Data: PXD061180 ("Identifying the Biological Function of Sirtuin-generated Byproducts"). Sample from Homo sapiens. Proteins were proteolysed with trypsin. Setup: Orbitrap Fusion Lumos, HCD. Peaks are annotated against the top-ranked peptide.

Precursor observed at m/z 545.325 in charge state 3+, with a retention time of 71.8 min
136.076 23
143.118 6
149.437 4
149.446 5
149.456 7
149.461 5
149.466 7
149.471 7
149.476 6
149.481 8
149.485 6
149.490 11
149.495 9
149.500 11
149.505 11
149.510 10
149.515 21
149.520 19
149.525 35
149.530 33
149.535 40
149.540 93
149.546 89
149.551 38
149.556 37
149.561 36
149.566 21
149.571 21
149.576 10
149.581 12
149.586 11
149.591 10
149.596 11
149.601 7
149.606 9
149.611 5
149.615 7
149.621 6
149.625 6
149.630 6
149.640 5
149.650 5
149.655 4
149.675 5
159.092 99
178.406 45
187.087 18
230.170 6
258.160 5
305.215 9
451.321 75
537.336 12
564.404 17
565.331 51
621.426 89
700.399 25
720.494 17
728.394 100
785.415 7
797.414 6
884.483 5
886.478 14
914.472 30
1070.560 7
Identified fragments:
  451.32 y1 +K[+304.2071]
  564.40 y2 +I
  621.43 y3 +G
  720.49 y4 +V
  565.33 b2 +[+304.2071]-PY
  728.39 b3 +Y
  914.47 b4 +W
  1070.56 b6 +VG
  537.34 a2
  700.40 a3
  886.48 a4
  136.08 imm(Y)
  159.09 imm(W)
  305.22 intact tag
Rank 1: [+304.2071]-PYYWVGIK[+304.2071] (0.99)
Modifications: a TMTpro tag on the N-terminus and a TMTpro tag on K8
Bond coverage: 6 of 7
Species: Homo sapiens
Neutral mass: 1632.953 Da
Order not shown by the fragments: P1-Y2